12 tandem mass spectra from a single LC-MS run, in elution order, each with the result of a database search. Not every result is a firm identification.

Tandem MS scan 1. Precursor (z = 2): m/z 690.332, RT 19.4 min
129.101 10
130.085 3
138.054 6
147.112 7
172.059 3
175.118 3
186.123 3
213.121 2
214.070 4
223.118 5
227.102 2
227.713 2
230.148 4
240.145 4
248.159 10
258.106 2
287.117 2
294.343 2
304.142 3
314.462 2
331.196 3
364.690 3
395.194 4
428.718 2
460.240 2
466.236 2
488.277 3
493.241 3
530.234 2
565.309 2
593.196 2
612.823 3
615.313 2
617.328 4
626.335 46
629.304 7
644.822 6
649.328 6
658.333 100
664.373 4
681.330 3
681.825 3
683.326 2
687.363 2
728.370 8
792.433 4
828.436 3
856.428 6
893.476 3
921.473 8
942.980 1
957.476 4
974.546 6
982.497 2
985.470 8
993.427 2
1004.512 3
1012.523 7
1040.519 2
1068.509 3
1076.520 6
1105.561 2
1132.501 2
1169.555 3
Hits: unassigned

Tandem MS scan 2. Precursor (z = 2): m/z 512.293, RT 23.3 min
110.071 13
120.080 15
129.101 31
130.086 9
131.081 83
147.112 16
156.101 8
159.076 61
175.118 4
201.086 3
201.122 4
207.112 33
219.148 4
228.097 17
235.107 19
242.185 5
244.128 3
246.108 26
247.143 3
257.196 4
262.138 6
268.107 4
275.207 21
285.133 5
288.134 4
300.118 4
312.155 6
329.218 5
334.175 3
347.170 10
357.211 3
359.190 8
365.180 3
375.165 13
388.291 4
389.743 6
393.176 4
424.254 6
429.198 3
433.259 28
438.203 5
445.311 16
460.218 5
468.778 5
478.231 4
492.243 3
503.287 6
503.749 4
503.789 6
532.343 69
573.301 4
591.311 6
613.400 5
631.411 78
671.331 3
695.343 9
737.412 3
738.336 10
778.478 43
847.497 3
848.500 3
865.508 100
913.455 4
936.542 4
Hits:
#1 SAKIKYDAK (prob. 0.30)
Interpreted peaks: {"147.11": "y1", "737.41": "y6", "865.51": "y7", "433.26": "y7^2", "936.54": "y8", "468.78": "y8^2", "159.08": "b2", "129.10": "y1-H2O", "130.09": "y1-NH3", "201.12": "y2-NH3", "478.23": "y4-H2O", "847.50": "y7-H2O", "424.25": "y7-H2O^2", "131.08": "a2", "503.29": "p-H2O^2", "503.79": "p-H2O^2 isotope", "848.50": "y7-H2O isotope"}

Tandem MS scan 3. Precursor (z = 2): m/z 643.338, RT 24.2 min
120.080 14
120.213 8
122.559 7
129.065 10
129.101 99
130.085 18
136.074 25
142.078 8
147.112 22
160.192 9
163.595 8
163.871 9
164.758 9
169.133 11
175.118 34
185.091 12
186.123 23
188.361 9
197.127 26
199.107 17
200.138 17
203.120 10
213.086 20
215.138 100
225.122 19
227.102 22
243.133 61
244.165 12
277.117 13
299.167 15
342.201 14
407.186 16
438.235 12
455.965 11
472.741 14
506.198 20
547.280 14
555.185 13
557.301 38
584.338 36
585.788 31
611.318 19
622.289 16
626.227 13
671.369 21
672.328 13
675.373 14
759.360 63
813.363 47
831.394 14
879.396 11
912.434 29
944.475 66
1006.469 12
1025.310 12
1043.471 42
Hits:
#1 EIVLC(cam)SPPDKK (prob. 0.80)
Interpreted peaks: {"147.11": "y1", "584.34": "y5", "671.37": "y6", "831.39": "y7", "944.48": "y8", "472.74": "y8^2", "243.13": "b2", "342.20": "b3", "129.10": "y1-H2O", "130.09": "y1-NH3", "225.12": "b2-H2O", "215.14": "a2", "438.24": "internal-PPDK"}

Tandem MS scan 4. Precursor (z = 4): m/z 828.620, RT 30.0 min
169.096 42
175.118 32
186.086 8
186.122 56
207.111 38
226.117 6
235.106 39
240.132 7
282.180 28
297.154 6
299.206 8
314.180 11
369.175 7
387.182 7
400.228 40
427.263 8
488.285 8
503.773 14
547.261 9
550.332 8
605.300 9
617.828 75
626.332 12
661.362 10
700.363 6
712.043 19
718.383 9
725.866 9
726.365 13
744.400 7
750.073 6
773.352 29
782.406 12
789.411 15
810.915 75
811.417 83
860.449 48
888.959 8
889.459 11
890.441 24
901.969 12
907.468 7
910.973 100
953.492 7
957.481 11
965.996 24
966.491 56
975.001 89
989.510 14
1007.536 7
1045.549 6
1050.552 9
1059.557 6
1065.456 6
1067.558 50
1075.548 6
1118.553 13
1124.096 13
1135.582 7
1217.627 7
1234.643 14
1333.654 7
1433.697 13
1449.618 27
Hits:
#1 YGRLDIAC(cam)NNAGM(ox)GGPAKPTGEYEPEAWDR (prob. 0.90)
Interpreted peaks: {"175.12": "y1", "547.26": "y4", "773.35": "y6", "387.18": "y6^2", "1065.46": "y8", "1449.62": "y12", "605.30": "b5", "718.38": "b6"}

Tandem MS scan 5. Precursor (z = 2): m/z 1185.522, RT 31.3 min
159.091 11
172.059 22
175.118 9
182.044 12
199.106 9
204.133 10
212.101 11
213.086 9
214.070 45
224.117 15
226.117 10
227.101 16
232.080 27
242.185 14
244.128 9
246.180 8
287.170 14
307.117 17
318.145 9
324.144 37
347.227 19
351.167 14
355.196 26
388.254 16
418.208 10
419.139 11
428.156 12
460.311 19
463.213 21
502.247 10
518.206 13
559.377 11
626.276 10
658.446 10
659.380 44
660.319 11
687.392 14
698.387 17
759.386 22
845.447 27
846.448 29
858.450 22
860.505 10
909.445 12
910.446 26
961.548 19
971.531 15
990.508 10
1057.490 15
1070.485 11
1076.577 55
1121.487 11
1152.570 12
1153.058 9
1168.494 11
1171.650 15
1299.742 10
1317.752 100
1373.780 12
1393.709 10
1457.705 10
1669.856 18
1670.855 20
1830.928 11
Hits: not identified

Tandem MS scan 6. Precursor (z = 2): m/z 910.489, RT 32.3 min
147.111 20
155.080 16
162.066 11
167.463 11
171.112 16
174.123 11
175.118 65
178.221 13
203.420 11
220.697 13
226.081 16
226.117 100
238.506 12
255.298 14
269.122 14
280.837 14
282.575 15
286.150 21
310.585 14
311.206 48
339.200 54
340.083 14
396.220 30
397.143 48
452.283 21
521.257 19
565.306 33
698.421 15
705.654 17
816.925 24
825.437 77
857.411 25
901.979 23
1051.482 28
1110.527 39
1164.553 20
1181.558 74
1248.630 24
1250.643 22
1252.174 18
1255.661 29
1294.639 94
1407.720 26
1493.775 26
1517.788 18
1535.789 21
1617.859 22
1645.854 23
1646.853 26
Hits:
#1 GLPGAILANRYEYVQR (prob. 0.90)
Interpreted peaks: {"175.12": "y1", "565.31": "y4", "857.41": "y6", "825.44": "y14^2", "171.11": "b2", "396.22": "b5", "1255.66": "b12", "1517.79": "b14", "1645.85": "b15", "286.15": "y2-NH3", "1110.53": "y8-NH3", "1181.56": "y9-NH3", "1294.64": "y10-NH3", "1407.72": "y11-NH3", "1535.79": "y13-NH3", "816.93": "y14-NH3^2", "1617.86": "a15", "901.98": "p-NH3^2", "155.08": "internal-PG", "226.12": "internal-PGA", "339.20": "internal-LPGA", "452.28": "internal-PGAIL", "1646.85": "b15 isotope"}

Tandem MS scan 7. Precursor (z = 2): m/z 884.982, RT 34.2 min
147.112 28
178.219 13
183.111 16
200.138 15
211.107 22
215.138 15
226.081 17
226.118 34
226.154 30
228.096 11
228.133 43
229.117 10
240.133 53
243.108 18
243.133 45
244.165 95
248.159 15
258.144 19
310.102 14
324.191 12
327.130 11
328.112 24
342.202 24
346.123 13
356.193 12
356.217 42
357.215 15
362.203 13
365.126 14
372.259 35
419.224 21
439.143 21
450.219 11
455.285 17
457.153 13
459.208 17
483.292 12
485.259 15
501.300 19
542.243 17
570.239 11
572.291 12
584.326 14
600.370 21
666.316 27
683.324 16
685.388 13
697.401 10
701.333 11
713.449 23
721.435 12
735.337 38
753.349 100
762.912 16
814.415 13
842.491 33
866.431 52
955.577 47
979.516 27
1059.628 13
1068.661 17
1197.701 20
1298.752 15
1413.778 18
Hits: unknown

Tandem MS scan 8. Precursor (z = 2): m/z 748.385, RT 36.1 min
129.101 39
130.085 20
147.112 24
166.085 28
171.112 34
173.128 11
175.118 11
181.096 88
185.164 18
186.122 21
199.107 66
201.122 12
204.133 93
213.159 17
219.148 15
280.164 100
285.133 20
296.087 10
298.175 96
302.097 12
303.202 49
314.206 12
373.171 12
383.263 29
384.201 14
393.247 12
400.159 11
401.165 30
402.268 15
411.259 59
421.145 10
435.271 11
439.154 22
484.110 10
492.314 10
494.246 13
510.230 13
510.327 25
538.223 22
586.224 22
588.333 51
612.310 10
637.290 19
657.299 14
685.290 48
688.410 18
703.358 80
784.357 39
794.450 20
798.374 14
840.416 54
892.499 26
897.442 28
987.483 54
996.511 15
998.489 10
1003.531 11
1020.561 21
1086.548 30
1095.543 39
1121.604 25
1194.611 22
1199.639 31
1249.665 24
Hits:
#1 VM(ox)QTQGFGPVLFR (prob. 0.90)
Interpreted peaks: {"175.12": "y1", "435.27": "y3", "688.41": "y6", "892.50": "y8", "1020.56": "y9", "1121.60": "y10", "1249.67": "y11", "1003.53": "y9-NH3"}

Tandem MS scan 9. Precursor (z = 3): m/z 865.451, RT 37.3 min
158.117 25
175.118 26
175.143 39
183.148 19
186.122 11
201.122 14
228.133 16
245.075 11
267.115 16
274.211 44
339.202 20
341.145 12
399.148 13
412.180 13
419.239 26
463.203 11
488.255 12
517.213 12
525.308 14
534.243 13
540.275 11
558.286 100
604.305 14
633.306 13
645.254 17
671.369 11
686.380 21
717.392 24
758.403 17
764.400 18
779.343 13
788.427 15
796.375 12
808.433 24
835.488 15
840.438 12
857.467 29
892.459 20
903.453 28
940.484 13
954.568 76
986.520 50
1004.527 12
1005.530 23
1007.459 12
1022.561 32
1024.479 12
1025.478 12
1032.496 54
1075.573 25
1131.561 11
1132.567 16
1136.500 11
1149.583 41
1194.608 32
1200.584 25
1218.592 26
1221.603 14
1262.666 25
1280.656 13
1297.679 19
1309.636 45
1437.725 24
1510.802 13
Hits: no peptide assigned
Seems to contain ions of: KAFGAEIADEVSILYGGSVKPENAK, charge 3, m/z 865.12; its peaks: y5 558.29, b6 604.31, y6 686.38, b7 717.39, b8 788.43, b9 903.45, y10 986.52, b10 1032.50, b11 1131.56, y11 1149.58, b12 1218.59, y12 1262.67

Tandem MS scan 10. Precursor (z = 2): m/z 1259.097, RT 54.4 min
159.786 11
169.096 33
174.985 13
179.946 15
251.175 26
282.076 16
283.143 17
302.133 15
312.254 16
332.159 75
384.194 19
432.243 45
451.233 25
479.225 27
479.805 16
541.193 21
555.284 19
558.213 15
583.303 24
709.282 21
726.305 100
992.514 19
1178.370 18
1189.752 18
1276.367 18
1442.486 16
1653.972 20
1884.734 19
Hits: unidentified

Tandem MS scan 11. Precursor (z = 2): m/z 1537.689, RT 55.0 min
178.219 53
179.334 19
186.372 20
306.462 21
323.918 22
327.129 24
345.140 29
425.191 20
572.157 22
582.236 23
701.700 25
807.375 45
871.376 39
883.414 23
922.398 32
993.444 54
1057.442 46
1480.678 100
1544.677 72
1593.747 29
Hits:
#1 AADSIEDTAVELSDLPNYIADFAAMM(ox)ER (prob. 0.35)
#2 AADSIEDTAVELSDLPNYIADFAAM(ox)MER (prob. 0.25)
Interpreted peaks for the leading candidate: {"582.24": "y4", "871.38": "y7", "1057.44": "y9", "1544.68": "y13", "345.14": "b4", "807.38": "y7-CH4SO", "993.44": "y9-CH4SO", "1480.68": "y13-CH4SO", "327.13": "b4-H2O"}

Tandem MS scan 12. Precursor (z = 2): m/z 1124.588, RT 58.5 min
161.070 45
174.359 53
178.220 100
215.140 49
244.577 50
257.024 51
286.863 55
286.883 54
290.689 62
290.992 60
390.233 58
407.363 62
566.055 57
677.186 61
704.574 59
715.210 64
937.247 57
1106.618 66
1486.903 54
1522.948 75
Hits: no reliable match

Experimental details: The sample comes from Flavobacterium johnsoniae UW101. Conditions of this sample: strain: UW101; material: soluble fraction; extract: SDS-PAGE gel bands, trypsin digest. Digested with trypsin. Instrument: Orbitrap Fusion Lumos.